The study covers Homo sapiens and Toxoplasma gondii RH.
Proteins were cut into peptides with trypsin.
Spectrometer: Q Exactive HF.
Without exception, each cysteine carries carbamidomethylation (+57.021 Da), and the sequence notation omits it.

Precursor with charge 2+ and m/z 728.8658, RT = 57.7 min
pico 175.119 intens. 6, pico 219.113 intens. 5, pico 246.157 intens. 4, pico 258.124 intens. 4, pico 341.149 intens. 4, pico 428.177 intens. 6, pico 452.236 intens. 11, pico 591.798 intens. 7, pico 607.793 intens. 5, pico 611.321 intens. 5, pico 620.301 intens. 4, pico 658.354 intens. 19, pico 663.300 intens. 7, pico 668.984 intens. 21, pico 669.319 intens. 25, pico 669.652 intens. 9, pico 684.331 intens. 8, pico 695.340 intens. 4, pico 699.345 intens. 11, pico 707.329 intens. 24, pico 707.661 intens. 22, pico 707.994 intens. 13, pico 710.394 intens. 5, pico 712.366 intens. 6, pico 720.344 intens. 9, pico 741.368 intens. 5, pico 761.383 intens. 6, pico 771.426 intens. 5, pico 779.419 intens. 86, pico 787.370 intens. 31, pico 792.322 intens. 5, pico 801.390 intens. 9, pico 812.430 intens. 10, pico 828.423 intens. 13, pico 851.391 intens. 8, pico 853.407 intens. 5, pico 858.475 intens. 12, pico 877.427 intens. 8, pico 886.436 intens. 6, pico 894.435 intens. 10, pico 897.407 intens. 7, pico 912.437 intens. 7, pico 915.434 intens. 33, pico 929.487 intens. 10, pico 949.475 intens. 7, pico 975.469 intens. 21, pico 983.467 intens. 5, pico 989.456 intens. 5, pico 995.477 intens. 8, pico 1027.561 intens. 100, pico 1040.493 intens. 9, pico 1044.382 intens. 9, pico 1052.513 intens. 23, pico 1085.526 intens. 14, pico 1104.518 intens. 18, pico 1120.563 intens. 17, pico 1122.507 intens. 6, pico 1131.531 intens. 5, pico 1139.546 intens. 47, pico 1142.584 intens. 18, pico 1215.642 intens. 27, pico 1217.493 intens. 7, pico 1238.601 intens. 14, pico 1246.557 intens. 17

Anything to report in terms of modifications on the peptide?
None.

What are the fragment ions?
ion	m/z
y1	175.119
y5	611.321
y7	779.419
y8	894.435
y9	995.477
y10	1052.513
y11	1139.546
y12	1238.601
b2	219.113
y8-NH3	877.427
y11-NH3	1122.507
precursor-NH3^2+	720.344

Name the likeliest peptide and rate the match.
FAVSGTDPAALHDR
Conf.: high, 99%